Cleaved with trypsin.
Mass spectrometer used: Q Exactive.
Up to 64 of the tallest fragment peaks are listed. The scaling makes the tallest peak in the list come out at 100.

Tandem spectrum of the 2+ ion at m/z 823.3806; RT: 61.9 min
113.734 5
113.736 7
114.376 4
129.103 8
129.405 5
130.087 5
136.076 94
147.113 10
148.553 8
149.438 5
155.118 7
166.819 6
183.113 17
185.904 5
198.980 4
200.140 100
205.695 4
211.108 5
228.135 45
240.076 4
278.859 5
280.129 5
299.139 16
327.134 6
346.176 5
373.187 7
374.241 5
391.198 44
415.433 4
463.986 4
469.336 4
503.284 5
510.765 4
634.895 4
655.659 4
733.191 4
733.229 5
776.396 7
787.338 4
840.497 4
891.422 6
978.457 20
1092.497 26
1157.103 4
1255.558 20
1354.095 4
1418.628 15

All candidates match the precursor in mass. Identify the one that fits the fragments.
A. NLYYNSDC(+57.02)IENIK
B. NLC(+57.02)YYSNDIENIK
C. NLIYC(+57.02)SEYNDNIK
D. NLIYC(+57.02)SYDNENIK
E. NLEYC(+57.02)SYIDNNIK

Best fit: A
In terms of matched b and y ions, the counts are 11 for A, 5 for B, 4 for C, 5 for D and 4 for E.

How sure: confident
Peak labels:
| m/z | ion |
|---|---|
| 200.140 | a2 |
| 136.076 | immonium Y |
| 228.135 | b2 |
| 391.198 | b3 |
| 1092.497 | y9 |
| 978.457 | y8 |
| 1255.558 | y10 |
| 299.139 | internal YY-28 |
| 1418.628 | y11 |
| 147.113 | y1 |
| 129.103 | y1-18 |
| 373.187 | b3-18 |
| 776.396 | y6 |
| 327.134 | internal YY |
| 891.422 | y7 |
| 503.284 | y4 |
| 211.108 | b2-17 |
| 130.087 | y1-17 |
| 374.241 | y3 |